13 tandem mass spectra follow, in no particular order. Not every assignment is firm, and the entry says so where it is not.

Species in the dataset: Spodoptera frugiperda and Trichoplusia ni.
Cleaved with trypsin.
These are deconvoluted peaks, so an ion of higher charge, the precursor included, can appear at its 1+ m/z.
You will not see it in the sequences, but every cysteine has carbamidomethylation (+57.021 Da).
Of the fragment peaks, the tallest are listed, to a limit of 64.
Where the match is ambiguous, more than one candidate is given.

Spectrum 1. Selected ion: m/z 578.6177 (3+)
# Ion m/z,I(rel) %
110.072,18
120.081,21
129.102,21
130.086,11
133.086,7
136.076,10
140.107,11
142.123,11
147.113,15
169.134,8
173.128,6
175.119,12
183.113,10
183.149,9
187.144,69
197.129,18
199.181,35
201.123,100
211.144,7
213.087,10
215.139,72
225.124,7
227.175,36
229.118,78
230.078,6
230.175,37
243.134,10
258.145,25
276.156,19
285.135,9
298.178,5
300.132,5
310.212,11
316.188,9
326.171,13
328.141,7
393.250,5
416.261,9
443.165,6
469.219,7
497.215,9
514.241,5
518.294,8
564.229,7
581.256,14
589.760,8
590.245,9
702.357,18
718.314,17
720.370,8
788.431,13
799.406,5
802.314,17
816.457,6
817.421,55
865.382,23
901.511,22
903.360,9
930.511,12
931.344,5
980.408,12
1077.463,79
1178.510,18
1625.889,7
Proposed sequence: VELTITPDFHW[Trp->Kynurenin]DEK
Match confidence: probable
Elemental formula: C79H116N18O26
Calculated monoisotopic mass: 1732.8308 Da
Error: +0.3 ppm
Fragment assignments:
110.072  immonium H
120.081  immonium F
129.102  y(1)-H2O
130.086  y(1)-NH3
147.113  y(1)
201.123  a(2)
229.118  b(2)
258.145  y(2)-H2O
276.156  y(2)
298.178  internal-TIT-H2O
316.188  internal-TIT
443.165  internal-HW[Trp->Kynurenin]D
497.215  internal-PDFH
564.229  y(4)-NH3
581.256  y(4)
589.760  y(9)(2+)
718.314  y(5)
802.314  internal-PDFHW[Trp->Kynurenin]D
865.382  y(6)
980.408  y(7)
1077.463  y(8)
1178.510  y(9)

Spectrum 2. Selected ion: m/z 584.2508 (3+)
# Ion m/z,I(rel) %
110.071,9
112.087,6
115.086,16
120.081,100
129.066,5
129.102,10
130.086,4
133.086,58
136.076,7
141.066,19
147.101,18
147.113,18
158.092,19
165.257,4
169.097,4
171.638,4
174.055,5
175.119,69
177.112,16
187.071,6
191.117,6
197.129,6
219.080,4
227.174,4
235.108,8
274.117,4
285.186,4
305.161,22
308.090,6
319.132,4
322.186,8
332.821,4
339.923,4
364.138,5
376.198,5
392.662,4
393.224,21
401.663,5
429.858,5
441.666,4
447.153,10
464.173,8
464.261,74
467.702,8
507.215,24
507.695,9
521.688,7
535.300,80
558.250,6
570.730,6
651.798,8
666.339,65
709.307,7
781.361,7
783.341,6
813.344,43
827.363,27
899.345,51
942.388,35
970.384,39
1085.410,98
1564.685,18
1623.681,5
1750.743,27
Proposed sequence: ADFDQLLEDMAAAFR with a calcium ion in place of two protons (+37.947 Da) (unlocalised)
Match confidence: probable
Fragment assignments:
112.087  immonium R-NH3
120.081  immonium F
158.092  y(1)-NH3
175.119  y(1)
187.071  b(2)
227.174  internal-LL
305.161  y(2)-NH3
322.186  y(2)
376.198  y(3)-NH3
393.224  y(3)
464.261  y(4)
535.300  y(5)
651.798  y(11)(2+)
666.339  y(6)
709.307  y(12)(2+)
781.361  y(7)
942.388  a(8)
970.384  b(8)
1085.410  b(9)
1564.685  y(13)
1750.743  p

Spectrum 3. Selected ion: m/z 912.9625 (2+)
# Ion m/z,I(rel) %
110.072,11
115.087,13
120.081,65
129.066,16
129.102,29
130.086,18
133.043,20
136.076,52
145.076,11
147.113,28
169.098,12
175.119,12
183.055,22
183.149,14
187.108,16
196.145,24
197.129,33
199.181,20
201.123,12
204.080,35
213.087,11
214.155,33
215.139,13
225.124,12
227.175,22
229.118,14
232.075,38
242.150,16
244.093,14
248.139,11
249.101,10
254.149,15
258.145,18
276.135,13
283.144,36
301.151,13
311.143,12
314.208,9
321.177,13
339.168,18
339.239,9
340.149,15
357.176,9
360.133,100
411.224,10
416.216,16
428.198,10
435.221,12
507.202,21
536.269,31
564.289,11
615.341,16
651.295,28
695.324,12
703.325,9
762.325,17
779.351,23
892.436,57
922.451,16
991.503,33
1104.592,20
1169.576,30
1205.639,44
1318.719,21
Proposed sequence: CAQFLTLVLQDTNSSK
Match confidence: confident
Elemental formula: C78H129N21O27S
Calculated monoisotopic mass: 1823.9087 Da
Error: +0.9 ppm
Fragment assignments:
120.081  immonium F
129.102  y(1)-H2O
130.086  y(1)-NH3
133.043  a(1)
147.113  y(1)
197.129  internal-LT-H2O
204.080  a(2)
214.155  internal-LQ-CO
215.139  internal-LT
232.075  b(2)
242.150  internal-LQ
244.093  internal-QD
248.139  internal-QF-CO
276.135  internal-QF
314.208  internal-TLV
321.177  y(3)
357.176  internal-LQD
360.133  b(3)
435.221  y(4)
507.202  b(4)
536.269  y(5)
651.295  y(6)
703.325  b(6)-H2O
762.325  y(7)-NH3
779.351  y(7)
892.436  y(8)
991.503  y(9)
1104.592  y(10)
1205.639  y(11)
1318.719  y(12)

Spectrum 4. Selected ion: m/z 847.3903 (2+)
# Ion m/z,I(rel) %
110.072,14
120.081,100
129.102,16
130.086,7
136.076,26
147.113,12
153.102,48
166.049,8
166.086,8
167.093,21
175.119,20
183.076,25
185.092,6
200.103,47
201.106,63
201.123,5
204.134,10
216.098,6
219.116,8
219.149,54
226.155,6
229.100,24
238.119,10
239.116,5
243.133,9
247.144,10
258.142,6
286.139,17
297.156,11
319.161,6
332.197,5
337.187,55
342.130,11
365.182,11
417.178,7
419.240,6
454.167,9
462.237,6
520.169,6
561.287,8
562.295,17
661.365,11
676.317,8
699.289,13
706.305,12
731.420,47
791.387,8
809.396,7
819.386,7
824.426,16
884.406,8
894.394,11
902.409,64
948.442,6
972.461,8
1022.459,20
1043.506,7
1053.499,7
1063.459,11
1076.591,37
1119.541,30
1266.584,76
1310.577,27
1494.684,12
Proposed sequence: AQPMPD[Dehydrated]GLPEDIEDGK
Match confidence: probable
Elemental formula: C72H112N18O27S
Calculated monoisotopic mass: 1692.7665 Da
Error: -0.3 ppm
Fragment assignments:
129.102  y(1)-H2O
130.086  y(1)-NH3
147.113  y(1)
183.076  b(2)-NH3
200.103  b(2)
204.134  y(2)
297.156  b(3)
319.161  y(3)
342.130  internal-PED
365.182  internal-PD[Dehydrated]GL
462.237  internal-PD[Dehydrated]GLP
561.287  y(5)
676.317  y(6)
884.406  y(8)-H2O
902.409  y(8)
1266.584  y(12)
1494.684  y(14)

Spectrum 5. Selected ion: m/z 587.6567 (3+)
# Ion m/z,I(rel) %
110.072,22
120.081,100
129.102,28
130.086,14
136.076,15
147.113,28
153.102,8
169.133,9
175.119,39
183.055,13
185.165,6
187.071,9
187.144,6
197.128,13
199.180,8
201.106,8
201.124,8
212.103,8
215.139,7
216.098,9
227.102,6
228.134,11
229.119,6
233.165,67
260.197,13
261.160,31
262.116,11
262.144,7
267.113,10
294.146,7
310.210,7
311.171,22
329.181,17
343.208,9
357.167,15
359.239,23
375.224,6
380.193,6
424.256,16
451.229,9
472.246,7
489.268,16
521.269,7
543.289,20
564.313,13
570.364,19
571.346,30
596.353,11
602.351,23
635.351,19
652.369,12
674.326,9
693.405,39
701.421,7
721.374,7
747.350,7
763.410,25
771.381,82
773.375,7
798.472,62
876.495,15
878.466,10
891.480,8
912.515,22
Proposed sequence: EHLALAQLIPMAEAPR selected as M+1
Match confidence: confident
Elemental formula: C78H130N22O22S
Calculated monoisotopic mass: 1758.9451 Da
Fragment assignments:
110.072  immonium H
175.119  y(1)
343.208  y(3)
380.193  b(3)
451.229  b(4)
472.246  y(4)
543.289  y(5)
564.313  b(5)
635.351  b(6)
674.326  y(6)
763.410  b(7)
771.381  y(7)
876.495  b(8)

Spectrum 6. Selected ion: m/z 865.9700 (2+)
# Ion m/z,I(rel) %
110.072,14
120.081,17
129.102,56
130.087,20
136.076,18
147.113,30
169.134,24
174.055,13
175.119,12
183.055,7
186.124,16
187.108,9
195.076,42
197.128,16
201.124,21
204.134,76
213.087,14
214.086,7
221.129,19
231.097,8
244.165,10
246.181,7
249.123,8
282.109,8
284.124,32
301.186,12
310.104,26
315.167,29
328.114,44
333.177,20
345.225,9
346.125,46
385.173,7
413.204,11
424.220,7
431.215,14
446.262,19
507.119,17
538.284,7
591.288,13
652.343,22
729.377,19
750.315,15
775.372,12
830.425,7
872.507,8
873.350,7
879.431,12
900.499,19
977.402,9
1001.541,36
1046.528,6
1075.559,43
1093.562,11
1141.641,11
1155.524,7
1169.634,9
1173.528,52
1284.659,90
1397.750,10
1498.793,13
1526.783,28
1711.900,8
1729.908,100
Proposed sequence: TFGERPIVTPADLEGK selected as M+1
Match confidence: probable
Elemental formula: C77H124N20O25
Calculated monoisotopic mass: 1728.9046 Da
Fragment assignments:
120.081  immonium F
129.102  y(1)-H2O
130.087  y(1)-NH3
147.113  y(1)
186.124  y(2)-H2O
187.108  y(2)-NH3
204.134  y(2)
221.129  a(2)
249.123  b(2)
284.124  internal-PAD
315.167  y(3)-H2O
333.177  y(3)
385.173  internal-TPAD
446.262  y(4)
591.288  b(5)
729.377  y(7)
830.425  y(8)
900.499  b(8)
1001.541  b(9)
1141.641  a(11)
1169.634  b(11)
1284.659  b(12)
1397.750  b(13)
1498.793  a(14)
1526.783  b(14)
1729.908  p

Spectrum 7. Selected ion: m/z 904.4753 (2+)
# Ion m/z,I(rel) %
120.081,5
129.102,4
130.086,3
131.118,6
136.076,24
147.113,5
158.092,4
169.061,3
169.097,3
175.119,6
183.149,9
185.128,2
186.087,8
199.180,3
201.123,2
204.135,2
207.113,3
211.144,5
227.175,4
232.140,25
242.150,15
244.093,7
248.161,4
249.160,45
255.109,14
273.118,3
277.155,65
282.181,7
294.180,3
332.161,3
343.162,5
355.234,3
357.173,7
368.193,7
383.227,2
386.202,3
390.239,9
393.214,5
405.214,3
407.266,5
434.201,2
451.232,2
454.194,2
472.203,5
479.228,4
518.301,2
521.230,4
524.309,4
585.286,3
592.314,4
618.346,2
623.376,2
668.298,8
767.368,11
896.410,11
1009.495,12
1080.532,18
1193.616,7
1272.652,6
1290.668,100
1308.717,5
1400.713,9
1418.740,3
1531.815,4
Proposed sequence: YLLQPIALEVFSSDGR
Match confidence: probable
Elemental formula: C83H130N20O25
Calculated monoisotopic mass: 1806.9516 Da
Error: -8.6 ppm
Fragment assignments:
120.081  immonium F
136.076  immonium Y
158.092  y(1)-NH3
175.119  y(1)
183.149  internal-PI-CO
185.128  internal-IA
199.180  internal-LL-CO
211.144  internal-PI
227.175  internal-LL
232.140  y(2)
242.150  internal-LQ
249.160  a(2)
277.155  b(2)
282.181  internal-PIA
355.234  internal-LLQ
390.239  b(3)
434.201  y(4)
518.301  b(4)
521.230  y(5)
524.309  internal-PIALE
623.376  internal-PIALEV
668.298  y(6)
767.368  y(7)
896.410  y(8)
1009.495  y(9)
1080.532  y(10)
1193.616  y(11)
1272.652  y(12)-H2O
1290.668  y(12)
1400.713  y(13)-H2O
1418.740  y(13)
1531.815  y(14)

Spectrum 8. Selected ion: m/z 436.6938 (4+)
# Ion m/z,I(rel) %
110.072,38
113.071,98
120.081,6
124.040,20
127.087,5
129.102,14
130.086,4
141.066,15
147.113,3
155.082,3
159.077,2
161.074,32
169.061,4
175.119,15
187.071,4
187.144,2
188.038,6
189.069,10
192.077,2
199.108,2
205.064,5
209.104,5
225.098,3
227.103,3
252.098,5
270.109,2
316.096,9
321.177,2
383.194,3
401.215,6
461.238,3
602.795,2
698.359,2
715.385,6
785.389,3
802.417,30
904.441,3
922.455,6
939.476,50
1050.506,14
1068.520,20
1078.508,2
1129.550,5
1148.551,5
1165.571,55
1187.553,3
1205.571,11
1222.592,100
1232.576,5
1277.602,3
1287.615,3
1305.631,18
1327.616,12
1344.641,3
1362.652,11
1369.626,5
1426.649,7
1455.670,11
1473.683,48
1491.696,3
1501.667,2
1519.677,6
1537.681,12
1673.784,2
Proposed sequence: GM[Oxidation]EGMGPEHSSARPER
Match confidence: likely
Not ruled out: GMEGM[Oxidation]GPEHSSARPER [unlikely]
Fragment assignments under the best match:
110.072  immonium H
127.087  internal-GP-CO
141.066  b(2)-CH4SO
155.082  internal-GP
159.077  internal-SA
161.074  internal-GM-CO
169.061  internal-EG-H2O
175.119  y(1)
187.071  internal-EG
189.069  internal-GM
199.108  internal-PE-CO
205.064  b(2)
225.098  internal-HS
227.103  internal-PE
270.109  b(3)-CH4SO
316.096  b(3)-H2O
401.215  y(3)
461.238  y(8)-H2O(2+)
602.795  y(11)-H2O(2+)
698.359  y(6)-NH3
715.385  y(6)
785.389  y(7)-NH3
802.417  y(7)
922.455  y(8)-NH3
939.476  y(8)
1050.506  y(9)-H2O
1068.520  y(9)
1148.551  y(10)-NH3
1165.571  y(10)
1205.571  y(11)-NH3
1222.592  y(11)

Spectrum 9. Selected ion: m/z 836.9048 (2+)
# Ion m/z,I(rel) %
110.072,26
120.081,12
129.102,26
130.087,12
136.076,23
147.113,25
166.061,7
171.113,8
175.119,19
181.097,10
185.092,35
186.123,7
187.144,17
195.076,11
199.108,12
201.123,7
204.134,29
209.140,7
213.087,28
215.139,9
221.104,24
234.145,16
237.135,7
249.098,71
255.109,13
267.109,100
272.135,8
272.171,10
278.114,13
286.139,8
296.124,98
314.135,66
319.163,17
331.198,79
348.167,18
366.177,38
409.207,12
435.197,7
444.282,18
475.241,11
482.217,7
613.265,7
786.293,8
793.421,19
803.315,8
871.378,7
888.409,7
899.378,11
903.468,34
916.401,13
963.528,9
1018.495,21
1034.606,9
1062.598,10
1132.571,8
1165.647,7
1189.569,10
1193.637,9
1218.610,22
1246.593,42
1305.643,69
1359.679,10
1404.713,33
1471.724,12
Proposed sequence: EHVSSLDSVLENWR selected as M+2
Match confidence: probable
Elemental formula: C72H111N21O25
Calculated monoisotopic mass: 1669.8060 Da
Fragment assignments:
110.072  immonium H
175.119  y(1)
249.098  b(2)-H2O
267.109  b(2)
348.167  b(3)-H2O
366.177  b(3)
435.197  b(4)-H2O
475.241  y(3)
903.468  y(7)
1018.495  y(8)
1218.610  y(10)
1305.643  y(11)
1404.713  y(12)

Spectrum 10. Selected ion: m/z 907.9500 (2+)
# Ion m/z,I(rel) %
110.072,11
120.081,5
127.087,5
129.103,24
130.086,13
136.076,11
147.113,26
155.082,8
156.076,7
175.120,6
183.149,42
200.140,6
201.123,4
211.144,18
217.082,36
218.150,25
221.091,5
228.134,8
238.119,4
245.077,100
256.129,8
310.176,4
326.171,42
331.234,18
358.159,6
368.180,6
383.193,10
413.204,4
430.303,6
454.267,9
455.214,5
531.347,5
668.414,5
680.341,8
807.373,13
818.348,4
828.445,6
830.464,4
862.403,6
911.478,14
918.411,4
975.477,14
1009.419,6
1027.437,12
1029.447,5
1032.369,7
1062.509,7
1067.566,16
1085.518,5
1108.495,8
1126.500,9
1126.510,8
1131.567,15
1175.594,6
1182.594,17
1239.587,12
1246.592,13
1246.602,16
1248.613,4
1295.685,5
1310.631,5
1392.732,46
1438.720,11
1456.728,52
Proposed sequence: DEIPLDGVM[Oxidation]CHTVLAK selected as M+1
Match confidence: confident
Elemental formula: C77H128N20O26S2
Calculated monoisotopic mass: 1812.8750 Da
Fragment assignments:
110.072  immonium H
129.103  y(1)-H2O
130.086  y(1)-NH3
147.113  y(1)
183.149  internal-IP-CO
200.140  y(2)-H2O
201.123  y(2)-NH3
211.144  internal-IP
217.082  a(2)
218.150  y(2)
245.077  b(2)
326.171  internal-PLD
331.234  y(3)
358.159  b(3)
383.193  internal-PLDG
430.303  y(4)
455.214  b(4)
531.347  y(5)
668.414  y(6)
680.341  y(12)(2+)
828.445  y(7)
911.478  y(8)-CH4SO
975.477  y(8)
1067.566  y(10)-CH4SO
1131.567  y(10)
1182.594  y(11)-CH4SO
1246.592  y(11)
1295.685  y(12)-CH4SO
1392.732  y(13)-CH4SO
1438.720  y(13)-H2O
1456.728  y(13)

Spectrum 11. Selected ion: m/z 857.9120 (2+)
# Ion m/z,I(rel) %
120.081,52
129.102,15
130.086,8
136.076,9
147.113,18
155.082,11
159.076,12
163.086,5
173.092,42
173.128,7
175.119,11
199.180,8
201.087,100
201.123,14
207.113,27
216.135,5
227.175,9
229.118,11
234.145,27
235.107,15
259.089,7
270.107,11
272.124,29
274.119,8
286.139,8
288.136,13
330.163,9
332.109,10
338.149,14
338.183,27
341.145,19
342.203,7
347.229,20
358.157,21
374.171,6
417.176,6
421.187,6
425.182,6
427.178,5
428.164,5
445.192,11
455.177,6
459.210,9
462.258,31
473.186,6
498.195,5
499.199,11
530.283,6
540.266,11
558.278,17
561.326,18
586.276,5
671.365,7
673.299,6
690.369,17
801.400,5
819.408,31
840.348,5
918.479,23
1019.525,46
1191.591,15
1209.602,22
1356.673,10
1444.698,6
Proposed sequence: AEASFW[Trp->Kynurenin]TVEEVDLSK
Match confidence: probable
Elemental formula: C76H115N17O28
Calculated monoisotopic mass: 1713.8097 Da
Error: -0.2 ppm
Fragment assignments:
120.081  immonium F
129.102  y(1)-H2O
130.086  y(1)-NH3
147.113  y(1)
159.076  internal-AS
173.092  a(2)
173.128  internal-TV-CO
201.087  b(2)
201.123  internal-TV
207.113  internal-SF-CO
216.135  y(2)-H2O
229.118  internal-VE
234.145  y(2)
235.107  internal-SF
272.124  b(3)
330.163  internal-TVE
338.149  internal-FW[Trp->Kynurenin]
341.145  b(4)-H2O
347.229  y(3)
425.182  internal-SFW[Trp->Kynurenin]
459.210  internal-TVEE
462.258  y(4)
473.186  internal-EEVD
561.326  y(5)
690.369  y(6)
801.400  y(7)-H2O
819.408  y(7)
918.479  y(8)
1019.525  y(9)
1191.591  y(10)-H2O
1209.602  y(10)
1356.673  y(11)

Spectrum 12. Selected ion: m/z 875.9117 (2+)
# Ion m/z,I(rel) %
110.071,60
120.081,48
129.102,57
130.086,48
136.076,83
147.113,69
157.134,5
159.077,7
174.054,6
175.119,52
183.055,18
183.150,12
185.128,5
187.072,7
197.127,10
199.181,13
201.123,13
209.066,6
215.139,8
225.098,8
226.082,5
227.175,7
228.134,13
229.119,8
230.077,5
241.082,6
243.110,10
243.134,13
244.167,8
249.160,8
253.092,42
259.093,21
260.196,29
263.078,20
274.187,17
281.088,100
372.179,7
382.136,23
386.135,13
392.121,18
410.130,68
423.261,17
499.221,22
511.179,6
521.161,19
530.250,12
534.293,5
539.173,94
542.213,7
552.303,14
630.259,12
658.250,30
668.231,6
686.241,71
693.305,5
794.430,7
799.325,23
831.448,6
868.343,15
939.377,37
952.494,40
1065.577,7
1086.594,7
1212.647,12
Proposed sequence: [Formyl]-DHEEFISALEEYIK
Match confidence: probable
Elemental formula: C79H115N17O28
Calculated monoisotopic mass: 1749.8097 Da
Error: -0.5 ppm
Fragment assignments:
110.071  immonium H
120.081  immonium F
129.102  y(1)-H2O
130.086  y(1)-NH3
136.076  immonium Y
147.113  y(1)
157.134  internal-AL-CO
159.077  internal-SA
185.128  internal-AL
201.123  internal-IS
215.139  internal-LE-CO
241.082  internal-EE-H2O
243.134  internal-LE
253.092  a(2)
259.093  internal-EE
260.196  y(2)
263.078  b(2)-H2O
281.088  b(2)
382.136  a(3)
392.121  b(3)-H2O
410.130  b(3)
423.261  y(3)
511.179  a(4)
521.161  b(4)-H2O
534.293  y(4)-H2O
539.173  b(4)
552.303  y(4)
658.250  a(5)
668.231  b(5)-H2O
686.241  b(5)
794.430  y(6)
799.325  b(6)
868.343  b(7)-H2O
939.377  b(8)-H2O
952.494  y(8)
1065.577  y(9)
1212.647  y(10)

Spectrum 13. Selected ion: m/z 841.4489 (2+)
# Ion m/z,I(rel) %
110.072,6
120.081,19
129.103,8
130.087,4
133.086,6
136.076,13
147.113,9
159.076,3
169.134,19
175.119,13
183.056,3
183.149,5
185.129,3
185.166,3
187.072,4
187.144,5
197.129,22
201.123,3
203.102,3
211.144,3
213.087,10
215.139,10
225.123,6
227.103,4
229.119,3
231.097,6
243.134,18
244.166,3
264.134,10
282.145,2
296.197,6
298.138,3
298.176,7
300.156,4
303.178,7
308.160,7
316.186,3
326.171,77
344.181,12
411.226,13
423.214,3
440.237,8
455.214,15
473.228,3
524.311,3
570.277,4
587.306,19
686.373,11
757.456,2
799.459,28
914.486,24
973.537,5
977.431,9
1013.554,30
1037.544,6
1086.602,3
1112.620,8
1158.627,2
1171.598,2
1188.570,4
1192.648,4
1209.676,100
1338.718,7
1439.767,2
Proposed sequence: [Formyl]-TLTEPVVDLVFHQR
Match confidence: probable
Elemental formula: C76H120N20O23
Calculated monoisotopic mass: 1680.8835 Da
Error: -0.2 ppm
Fragment assignments:
110.072  immonium H
120.081  immonium F
169.134  internal-PV-CO
175.119  y(1)
197.129  internal-PV
201.123  internal-DL-CO
203.102  internal-TE-CO
213.087  internal-TE-H2O
215.139  a(2)
225.123  b(2)-H2O
227.103  internal-EP
229.119  internal-DL
231.097  internal-TE
243.134  b(2)
296.197  internal-PVV
303.178  y(2)
316.186  a(3)
326.171  b(3)-H2O
344.181  b(3)
411.226  internal-PVVD
423.214  y(3)-NH3
440.237  y(3)
455.214  b(4)-H2O
473.228  b(4)
524.311  internal-PVVDL
570.277  b(5)
587.306  y(4)
686.373  y(5)
799.459  y(6)
914.486  y(7)
1013.554  y(8)
1112.620  y(9)
1192.648  y(10)-NH3
1209.676  y(10)
1338.718  y(11)
1439.767  y(12)